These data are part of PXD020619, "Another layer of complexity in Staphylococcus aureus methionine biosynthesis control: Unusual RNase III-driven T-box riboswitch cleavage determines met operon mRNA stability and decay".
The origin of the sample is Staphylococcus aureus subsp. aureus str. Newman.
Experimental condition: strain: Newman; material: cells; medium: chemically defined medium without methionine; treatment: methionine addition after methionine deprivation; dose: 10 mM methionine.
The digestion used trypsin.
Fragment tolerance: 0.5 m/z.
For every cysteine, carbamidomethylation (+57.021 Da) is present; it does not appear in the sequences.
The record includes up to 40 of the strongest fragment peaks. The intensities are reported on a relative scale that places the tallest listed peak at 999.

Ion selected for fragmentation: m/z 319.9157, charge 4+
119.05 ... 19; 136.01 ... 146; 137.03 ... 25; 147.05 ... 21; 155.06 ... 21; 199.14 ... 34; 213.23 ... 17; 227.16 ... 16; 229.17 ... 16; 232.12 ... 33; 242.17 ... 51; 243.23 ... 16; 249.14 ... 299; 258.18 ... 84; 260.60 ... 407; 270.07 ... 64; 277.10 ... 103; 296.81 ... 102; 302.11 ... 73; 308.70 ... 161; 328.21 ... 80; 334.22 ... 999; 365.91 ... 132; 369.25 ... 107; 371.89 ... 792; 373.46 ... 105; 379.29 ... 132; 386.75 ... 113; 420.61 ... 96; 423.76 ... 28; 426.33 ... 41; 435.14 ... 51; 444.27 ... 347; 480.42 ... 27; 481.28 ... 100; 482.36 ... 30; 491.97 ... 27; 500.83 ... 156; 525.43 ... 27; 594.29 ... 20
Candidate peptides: {"YIIDHDLHDK[+8.0142]": "99%"}
PTMs: a heavy SILAC label on K10 | Mass error: -0.2 ppm | Explained intensity: 71% | Neutral mass: 1275.634 Da | Order not shown by the fragments: H5-D6, L7-H8
Ions assigned: 155.06 is y1 | 270.07 is y2 | 260.60 is y4^2+ | 386.75 is y6^2+ | 258.18 is y6^3+ | 444.27 is y7^2+ | 296.81 is y7^3+ | 500.83 is y8^2+ | 334.22 is y8^3+ | 371.89 is y9^3+ | 277.10 is b2 | 379.29 is b6^2+ | 249.14 is a2